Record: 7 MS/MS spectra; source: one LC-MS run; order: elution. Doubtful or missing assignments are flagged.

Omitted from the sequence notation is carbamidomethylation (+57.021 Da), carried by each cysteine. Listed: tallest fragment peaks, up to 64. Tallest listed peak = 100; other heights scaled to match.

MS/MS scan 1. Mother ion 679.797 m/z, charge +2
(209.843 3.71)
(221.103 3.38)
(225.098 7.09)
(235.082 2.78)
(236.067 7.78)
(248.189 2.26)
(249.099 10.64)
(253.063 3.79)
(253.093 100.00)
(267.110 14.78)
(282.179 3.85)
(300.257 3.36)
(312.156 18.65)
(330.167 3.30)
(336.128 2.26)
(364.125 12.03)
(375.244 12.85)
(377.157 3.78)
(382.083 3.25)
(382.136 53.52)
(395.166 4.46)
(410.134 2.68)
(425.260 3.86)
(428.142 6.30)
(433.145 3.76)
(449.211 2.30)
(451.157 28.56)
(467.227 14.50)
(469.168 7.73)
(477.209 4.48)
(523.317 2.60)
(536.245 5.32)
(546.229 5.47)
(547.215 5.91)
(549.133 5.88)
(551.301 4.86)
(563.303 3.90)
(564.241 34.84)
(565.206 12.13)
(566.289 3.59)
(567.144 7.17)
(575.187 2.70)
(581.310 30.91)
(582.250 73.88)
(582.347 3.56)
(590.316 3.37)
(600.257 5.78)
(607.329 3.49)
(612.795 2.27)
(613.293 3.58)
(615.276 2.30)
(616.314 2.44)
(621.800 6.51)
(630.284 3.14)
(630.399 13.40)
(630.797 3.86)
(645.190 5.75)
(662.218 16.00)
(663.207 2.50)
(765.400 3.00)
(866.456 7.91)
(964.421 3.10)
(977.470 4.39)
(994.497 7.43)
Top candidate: EHQTSAYS(ph)PPR(+6) - 40%; alternatively EHQTS(ph)AYSPPR(+6) - 20%; alternatively EHQT(ph)SAYSPPR(+6) - 5%
Labelled peaks, assuming the first: 249.10 (b2-H2O), 267.11 (b2), 375.24 (y3), 377.16 (b3-H2O), 395.17 (b3), 566.29 (y10-H3PO4²⁺), 607.33 (y5-H3PO4), 615.28 (y10²⁺), 765.40 (y7-H3PO4), 866.46 (y8-H3PO4), 964.42 (y8), 994.50 (y9-H3PO4)

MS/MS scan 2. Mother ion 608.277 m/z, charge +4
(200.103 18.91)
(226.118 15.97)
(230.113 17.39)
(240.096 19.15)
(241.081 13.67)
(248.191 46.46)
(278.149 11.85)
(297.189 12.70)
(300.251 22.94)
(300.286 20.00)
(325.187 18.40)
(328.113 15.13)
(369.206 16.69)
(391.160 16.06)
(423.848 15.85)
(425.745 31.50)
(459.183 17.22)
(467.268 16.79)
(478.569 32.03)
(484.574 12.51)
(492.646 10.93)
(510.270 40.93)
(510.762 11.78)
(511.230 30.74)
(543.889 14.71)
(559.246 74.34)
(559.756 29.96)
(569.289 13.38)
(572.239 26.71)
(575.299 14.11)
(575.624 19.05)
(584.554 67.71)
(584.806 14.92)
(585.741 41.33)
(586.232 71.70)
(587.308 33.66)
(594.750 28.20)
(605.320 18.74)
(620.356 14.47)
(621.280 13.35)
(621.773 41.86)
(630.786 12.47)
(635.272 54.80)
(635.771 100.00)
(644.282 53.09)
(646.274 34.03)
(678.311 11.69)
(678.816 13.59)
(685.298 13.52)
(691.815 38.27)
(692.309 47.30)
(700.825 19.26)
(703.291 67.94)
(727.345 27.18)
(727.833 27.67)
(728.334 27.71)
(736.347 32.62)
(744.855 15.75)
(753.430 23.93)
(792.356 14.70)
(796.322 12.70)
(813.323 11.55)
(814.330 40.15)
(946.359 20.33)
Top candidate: QESCSPHHPQVLAQQGSGSS(ph)PK(+4) - 80%; alternatively QESCSPHHPQVLAQQGSGS(ph)SPK(+4) - 10%
Labelled peaks, assuming the first: 200.10 (internal-AQ), 226.12 (internal-PQ), 230.11 (a2), 240.10 (b2-H2O), 241.08 (b2-NH3), 248.19 (y2), 325.19 (internal-PQV), 328.11 (b3-NH3), 559.25 (y5), 585.74 (b10-H2O²⁺), 586.23 (b10-NH3²⁺), 594.75 (b10²⁺), 605.32 (y7-H3PO4), 635.27 (b11-H2O²⁺), 635.77 (b11-NH3²⁺), 644.28 (b11²⁺), 646.27 (y6), 685.30 (y7-H2O), 691.82 (b12-H2O²⁺), 692.31 (b12-NH3²⁺), 700.83 (b12²⁺), 703.29 (y7), 727.35 (b13-H2O²⁺), 727.83 (b13-NH3²⁺), 728.33 (b13-NH3²⁺+i), 736.35 (b13²⁺), 814.33 (y8-NH3), 946.36 (b8-NH3)

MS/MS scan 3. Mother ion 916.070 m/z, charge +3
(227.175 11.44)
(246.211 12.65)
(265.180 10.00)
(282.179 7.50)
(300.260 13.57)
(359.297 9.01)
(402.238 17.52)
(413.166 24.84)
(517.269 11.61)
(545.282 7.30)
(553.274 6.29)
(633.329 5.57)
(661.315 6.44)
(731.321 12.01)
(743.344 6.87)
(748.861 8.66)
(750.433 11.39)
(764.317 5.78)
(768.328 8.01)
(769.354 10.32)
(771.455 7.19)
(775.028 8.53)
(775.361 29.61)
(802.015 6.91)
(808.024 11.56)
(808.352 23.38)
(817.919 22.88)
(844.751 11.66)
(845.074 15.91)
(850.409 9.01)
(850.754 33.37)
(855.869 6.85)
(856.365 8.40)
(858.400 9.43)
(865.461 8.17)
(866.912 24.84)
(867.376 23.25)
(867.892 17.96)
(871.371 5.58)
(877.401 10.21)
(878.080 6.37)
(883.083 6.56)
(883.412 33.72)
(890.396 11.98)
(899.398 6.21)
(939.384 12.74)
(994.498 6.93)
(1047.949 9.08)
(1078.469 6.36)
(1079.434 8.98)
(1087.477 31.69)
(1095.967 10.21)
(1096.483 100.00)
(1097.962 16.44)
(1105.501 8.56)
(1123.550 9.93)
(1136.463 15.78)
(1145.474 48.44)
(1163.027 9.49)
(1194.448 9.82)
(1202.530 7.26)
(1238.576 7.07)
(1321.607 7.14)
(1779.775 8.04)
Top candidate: LLK(+4)PGEEPS(ph)EYT(ph)DEEDTK(+4)DHNK(+4) - 90%; alternatively LLK(+4)PGEEPS(ph)EY(ph)TDEEDTK(+4)DHNK(+4) - 5%
Mods: a SILAC label on K3, phosphorylation on S9, phosphorylation on T12, a SILAC label on K18 and a SILAC label on K22; Chemical formula: C109H158[2H]12N28O50P2; Matched intensity: 30%; Cleavages seen: 12 of 21
Labelled peaks, assuming the first: 227.18 (b2), 265.18 (y2), 359.30 (b3), 402.24 (y3), 413.17 (internal-PGEE), 517.27 (y4), 553.27 (y9-H2O²⁺), 661.32 (y11-H3PO4²⁺), 750.43 (y6), 771.46 (b7), 856.37 (y13²⁺), 865.46 (y7), 883.41 (p-H3PO4³⁺), 939.38 (y15-H3PO4²⁺), 994.50 (y8), 1123.55 (y9), 1145.47 (y19-H3PO4²⁺), 1194.45 (y19²⁺), 1238.58 (y10), 1321.61 (y11-H3PO4)

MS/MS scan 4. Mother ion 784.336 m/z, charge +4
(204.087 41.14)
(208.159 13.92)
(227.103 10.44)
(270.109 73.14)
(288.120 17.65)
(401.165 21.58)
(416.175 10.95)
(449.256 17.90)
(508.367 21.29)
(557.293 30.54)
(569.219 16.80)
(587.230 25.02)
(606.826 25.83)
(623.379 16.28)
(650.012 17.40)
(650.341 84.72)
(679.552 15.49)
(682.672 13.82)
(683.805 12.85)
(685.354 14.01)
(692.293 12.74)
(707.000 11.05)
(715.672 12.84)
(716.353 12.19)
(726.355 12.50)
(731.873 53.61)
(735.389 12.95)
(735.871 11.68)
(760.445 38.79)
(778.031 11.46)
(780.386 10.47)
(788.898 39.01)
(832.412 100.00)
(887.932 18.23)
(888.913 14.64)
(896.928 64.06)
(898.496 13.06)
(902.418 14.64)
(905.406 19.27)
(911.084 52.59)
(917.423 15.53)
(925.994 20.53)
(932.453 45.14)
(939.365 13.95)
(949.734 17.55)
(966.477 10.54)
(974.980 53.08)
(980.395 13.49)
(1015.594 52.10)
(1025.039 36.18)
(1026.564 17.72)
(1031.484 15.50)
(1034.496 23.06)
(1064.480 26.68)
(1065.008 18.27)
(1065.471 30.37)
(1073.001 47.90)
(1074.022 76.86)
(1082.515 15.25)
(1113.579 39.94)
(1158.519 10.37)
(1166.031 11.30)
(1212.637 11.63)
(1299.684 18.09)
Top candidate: GTEPSTDGETS(ph)EAESNYSVSEHHDTILR(+6) - 60%; alternatively GTEPSTDGET(ph)SEAESNYSVSEHHDTILR(+6) - 10%; alternatively GTEPS(ph)TDGETSEAESNYSVSEHHDTILR(+6) - 10%; alternatively GTEPST(ph)DGETSEAESNYSVSEHHDTILR(+6) - 5%
Labelled peaks, assuming the first: 227.10 (internal-EP), 270.11 (b3-H2O), 288.12 (b3), 401.17 (internal-PSTD), 449.26 (y7²⁺), 557.29 (y9²⁺), 587.23 (internal-PSTDGE), 606.83 (y10²⁺), 623.38 (y5), 650.34 (y11²⁺), 731.87 (y12²⁺), 760.45 (y6), 780.39 (y13-NH3²⁺), 788.90 (y13²⁺), 832.41 (y14²⁺), 887.93 (y15-H2O²⁺), 896.93 (y15²⁺), 932.45 (y16²⁺), 949.73 (y25³⁺), 1031.48 (y18-H3PO4²⁺), 1113.58 (y9), 1212.64 (y10), 1299.68 (y11)

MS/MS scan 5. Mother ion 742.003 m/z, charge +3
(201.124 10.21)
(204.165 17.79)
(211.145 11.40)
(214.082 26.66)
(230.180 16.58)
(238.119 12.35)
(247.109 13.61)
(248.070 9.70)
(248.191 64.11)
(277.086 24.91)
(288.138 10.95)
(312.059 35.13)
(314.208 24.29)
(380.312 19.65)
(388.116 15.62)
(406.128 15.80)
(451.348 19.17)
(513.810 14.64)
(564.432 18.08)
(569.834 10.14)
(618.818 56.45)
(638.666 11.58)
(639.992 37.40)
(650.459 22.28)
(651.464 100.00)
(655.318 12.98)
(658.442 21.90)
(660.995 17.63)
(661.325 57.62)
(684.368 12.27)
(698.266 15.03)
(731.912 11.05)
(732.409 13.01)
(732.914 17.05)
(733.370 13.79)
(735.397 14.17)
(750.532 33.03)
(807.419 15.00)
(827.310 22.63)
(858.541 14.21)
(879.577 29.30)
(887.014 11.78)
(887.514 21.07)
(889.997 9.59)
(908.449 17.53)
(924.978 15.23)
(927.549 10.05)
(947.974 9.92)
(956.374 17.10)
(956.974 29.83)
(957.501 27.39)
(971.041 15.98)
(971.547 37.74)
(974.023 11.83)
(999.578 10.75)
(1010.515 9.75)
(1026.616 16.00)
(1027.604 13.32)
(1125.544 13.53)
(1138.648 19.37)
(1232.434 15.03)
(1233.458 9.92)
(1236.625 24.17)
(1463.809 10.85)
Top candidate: SGS(ph)PSDNSGAEEM(ox)EVSLAK(+4)PK(+4) - 75%; alternatively S(ph)GSPSDNSGAEEM(ox)EVSLAK(+4)PK(+4) - 20%
Labelled peaks, assuming the first: 214.08 (b3-H3PO4), 230.18 (y2-H2O), 248.19 (y2), 312.06 (b3), 380.31 (y3), 388.12 (internal-EEM(ox)-H2O), 406.13 (internal-EEM(ox)), 451.35 (y4), 513.81 (y9²⁺), 564.43 (y5), 651.46 (y6), 750.53 (y7), 807.42 (y15²⁺), 879.58 (y8), 908.45 (y17²⁺), 924.98 (y18-CH4SO²⁺), 947.97 (y18-H2O²⁺), 956.97 (y18²⁺), 1026.62 (y9)

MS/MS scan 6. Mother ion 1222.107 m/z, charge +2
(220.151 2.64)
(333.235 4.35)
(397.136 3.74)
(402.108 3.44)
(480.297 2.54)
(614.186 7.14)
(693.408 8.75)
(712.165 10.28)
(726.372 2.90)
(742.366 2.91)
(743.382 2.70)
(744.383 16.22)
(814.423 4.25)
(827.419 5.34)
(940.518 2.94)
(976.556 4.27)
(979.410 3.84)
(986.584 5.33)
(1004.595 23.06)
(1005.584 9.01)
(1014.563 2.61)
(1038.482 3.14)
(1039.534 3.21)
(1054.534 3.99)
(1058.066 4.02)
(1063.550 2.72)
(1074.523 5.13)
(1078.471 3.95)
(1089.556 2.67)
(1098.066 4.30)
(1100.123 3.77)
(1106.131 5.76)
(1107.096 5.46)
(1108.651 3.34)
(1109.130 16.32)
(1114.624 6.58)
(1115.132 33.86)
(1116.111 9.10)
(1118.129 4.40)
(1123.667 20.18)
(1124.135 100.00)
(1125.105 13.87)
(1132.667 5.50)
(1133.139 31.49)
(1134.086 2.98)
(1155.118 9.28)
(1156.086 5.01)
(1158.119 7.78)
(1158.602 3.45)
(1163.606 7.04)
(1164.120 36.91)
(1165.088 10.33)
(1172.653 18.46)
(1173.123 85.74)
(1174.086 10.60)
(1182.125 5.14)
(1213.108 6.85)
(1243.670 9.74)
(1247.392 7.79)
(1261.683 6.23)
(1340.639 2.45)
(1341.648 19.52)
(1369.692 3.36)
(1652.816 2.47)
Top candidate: GR(+6)LPNNSS(ph)R(+6)PST(ph)PTINVLESK(+4) - 45%; alternatively GR(+6)LPNNS(ph)SR(+6)PST(ph)PTINVLESK(+4) - 30%; alternatively GR(+6)LPNNSS(ph)R(+6)PS(ph)TPTINVLESK(+4) - 5%
Labelled peaks, assuming the first: 220.15 (b2), 333.24 (b3), 480.30 (y4), 693.41 (y6), 814.42 (b8-H3PO4), 976.56 (b9-H3PO4), 986.58 (y9-H2O), 1004.60 (y9), 1054.53 (b19-H3PO4²⁺), 1063.55 (y19-H3PO4²⁺), 1074.52 (b9), 1173.12 (p-H3PO4²⁺), 1213.11 (p-H2O²⁺), 1341.65 (b12-H3PO4), 1369.69 (y12)

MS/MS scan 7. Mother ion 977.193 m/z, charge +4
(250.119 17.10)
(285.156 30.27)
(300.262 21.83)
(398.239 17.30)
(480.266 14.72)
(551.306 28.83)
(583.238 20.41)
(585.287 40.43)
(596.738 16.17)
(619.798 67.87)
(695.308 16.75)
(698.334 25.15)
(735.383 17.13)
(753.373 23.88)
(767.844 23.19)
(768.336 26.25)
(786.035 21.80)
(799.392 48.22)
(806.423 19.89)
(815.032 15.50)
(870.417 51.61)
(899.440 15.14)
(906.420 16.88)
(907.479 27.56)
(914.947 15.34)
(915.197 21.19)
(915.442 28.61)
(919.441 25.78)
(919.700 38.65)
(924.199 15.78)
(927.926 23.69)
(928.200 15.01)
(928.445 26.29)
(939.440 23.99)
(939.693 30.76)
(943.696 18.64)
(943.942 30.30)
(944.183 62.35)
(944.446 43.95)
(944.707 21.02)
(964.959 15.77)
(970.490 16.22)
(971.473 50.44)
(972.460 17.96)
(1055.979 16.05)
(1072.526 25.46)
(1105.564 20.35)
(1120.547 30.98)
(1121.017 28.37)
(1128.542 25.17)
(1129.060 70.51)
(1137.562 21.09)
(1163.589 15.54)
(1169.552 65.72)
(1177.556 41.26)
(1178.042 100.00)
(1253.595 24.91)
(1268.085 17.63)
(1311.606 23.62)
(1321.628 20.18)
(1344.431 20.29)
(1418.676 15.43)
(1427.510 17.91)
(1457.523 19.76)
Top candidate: QHSNPGHAGPFPVVS(ph)VHNTTINPTS(ph)PTTATM(ox)ANANR(+6) - 25%; alternatively QHSNPGHAGPFPVVSVHNTT(ph)INPTS(ph)PTTATM(ox)ANANR(+6) - 15%; alternatively QHS(ph)NPGHAGPFPVVSVHNTTINPTS(ph)PTTATM(ox)ANANR(+6) - 15%; alternatively QHSNPGHAGPFPVVSVHNT(ph)TINPTS(ph)PTTATM(ox)ANANR(+6) - 15%
Labelled peaks, assuming the first: 480.27 (y4), 551.31 (y5), 585.29 (y11²⁺), 619.80 (y12-H3PO4²⁺), 698.33 (y6), 753.37 (b21³⁺), 767.84 (y14²⁺), 799.39 (y7), 806.42 (y8-CH4SO), 870.42 (y8), 906.42 (b17-NH3²⁺), 907.48 (y9-CH4SO), 971.47 (y9), 1072.53 (y10), 1120.55 (b21-H2O²⁺), 1121.02 (b21-NH3²⁺), 1137.56 (b22-H3PO4²⁺), 1169.55 (y11), 1177.56 (b22-H2O²⁺), 1178.04 (b22-NH3²⁺)

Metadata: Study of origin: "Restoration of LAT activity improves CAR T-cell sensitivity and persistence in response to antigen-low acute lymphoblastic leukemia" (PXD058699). Organism: Homo sapiens. Sample details: strain: Jurkat (CD22BBz CAR clone) co-incubated with NALM6; material: cells; time: 15 min co-incubation; extract: phosphopeptides (TiO2 and Fe-NTA enrichment); fraction: high pH fraction 5. Digestion of the proteins employed trypsin. Mass spectrometer Q Exactive HF-X, fragmentation HCD.